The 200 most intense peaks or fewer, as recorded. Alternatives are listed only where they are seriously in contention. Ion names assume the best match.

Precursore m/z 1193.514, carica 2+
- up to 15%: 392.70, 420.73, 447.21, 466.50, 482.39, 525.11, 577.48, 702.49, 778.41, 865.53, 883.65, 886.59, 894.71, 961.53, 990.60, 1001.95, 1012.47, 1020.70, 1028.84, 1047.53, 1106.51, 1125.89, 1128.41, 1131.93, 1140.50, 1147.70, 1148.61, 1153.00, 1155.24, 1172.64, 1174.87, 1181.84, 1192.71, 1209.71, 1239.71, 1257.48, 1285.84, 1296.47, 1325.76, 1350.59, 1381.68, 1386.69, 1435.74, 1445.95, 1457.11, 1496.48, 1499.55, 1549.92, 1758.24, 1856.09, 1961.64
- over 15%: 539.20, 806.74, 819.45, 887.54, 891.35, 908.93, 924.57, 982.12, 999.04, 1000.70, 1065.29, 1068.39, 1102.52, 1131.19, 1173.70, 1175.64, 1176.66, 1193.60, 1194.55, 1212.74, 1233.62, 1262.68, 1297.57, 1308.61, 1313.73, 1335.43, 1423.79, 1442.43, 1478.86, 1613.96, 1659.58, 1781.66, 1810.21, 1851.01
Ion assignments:
539.20 y4
702.49 y5
887.54 y7
1000.70 y8
1147.70 y9
1262.68 y10
1478.86 y12
577.48 b5
1239.71 b11
1386.69 b12
1613.96 b14
891.35 b8-NH3
1106.51 b10-H2O
1148.61 y9 13C
First choice: DAQVYEDSSEDFINAYNSYR (confidence 99%)
PTMs: none; Chemical formula: C103H144N26O40; Calculated mass: 2385.0033 Da; Bond coverage: 9 of 19; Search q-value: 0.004; Protein match: Multidrug efflux pump subunit AcrA (Membrane-fusion protein) (SAMN02745229_00488, A0A1M5T5S8); Species: Butyrivibrio fibrisolvens; Observed mass: 2385.013 Da

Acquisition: Pellets sonicated, supernatant proteins enriched with StrataClean beads; SDS-PAGE lanes cut and in-gel digested (pairwise pellets: S-Trap plus basic pH RP fractionation). C18 nanoLC 100 min gradient, CID on LTQ Orbitrap, Orbitrap Velos Pro or Orbitrap Elite. Protein cleavage by trypsin. MS2 fragmentation method: CID. Low-resolution MS/MS; allow 0.5 m/z on fragment masses.